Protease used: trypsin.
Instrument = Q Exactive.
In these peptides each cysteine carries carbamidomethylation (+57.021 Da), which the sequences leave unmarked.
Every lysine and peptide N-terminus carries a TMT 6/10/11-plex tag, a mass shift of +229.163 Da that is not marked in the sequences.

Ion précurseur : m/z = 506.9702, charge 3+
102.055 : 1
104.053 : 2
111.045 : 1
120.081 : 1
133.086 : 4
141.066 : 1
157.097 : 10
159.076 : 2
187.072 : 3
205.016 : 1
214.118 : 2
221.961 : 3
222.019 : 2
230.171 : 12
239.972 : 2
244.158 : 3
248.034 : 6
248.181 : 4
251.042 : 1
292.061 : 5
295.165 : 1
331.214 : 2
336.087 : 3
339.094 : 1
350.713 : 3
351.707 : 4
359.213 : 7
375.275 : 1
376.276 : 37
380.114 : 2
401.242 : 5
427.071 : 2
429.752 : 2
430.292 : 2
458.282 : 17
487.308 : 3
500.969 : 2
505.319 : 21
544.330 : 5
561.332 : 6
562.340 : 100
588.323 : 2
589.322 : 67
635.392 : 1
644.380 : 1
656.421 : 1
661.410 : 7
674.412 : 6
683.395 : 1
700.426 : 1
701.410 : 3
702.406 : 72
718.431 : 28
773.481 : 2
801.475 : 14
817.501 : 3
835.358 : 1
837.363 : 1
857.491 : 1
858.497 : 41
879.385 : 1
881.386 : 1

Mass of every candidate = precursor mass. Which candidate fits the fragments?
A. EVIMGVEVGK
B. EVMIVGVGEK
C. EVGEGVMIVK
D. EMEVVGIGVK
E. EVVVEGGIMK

Option B: EVMIVGVGEK. The number of matched b and y ions is 8 for A, 12 for B, 3 for C, 2 for D and 4 for E.

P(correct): 99%
Interpreted peaks:
376.276 y1 +K
505.319 y2 +E
562.340 y3 +G
661.410 y4 +V
718.431 y5 +G
817.501 y6 +V
359.213 b1 +E
458.282 b2 +V
589.322 b3 +M
702.406 b4 +I
801.475 b5 +V
858.497 b6 +G
487.308 y2-H2O
244.158 y2-H2O++
544.330 y3-H2O
644.380 y4-NH3
700.426 y5-H2O
701.410 y5-NH3
350.713 y5-H2O++
430.292 a2
561.332 a3
674.412 a4
773.481 a5
500.969 p-H2O+++
157.097 int(VG)
159.076 int(GE-CO)
187.072 int(GE)
214.118 int(GVG)
102.055 imm. E
104.053 imm. M
230.171 tag ion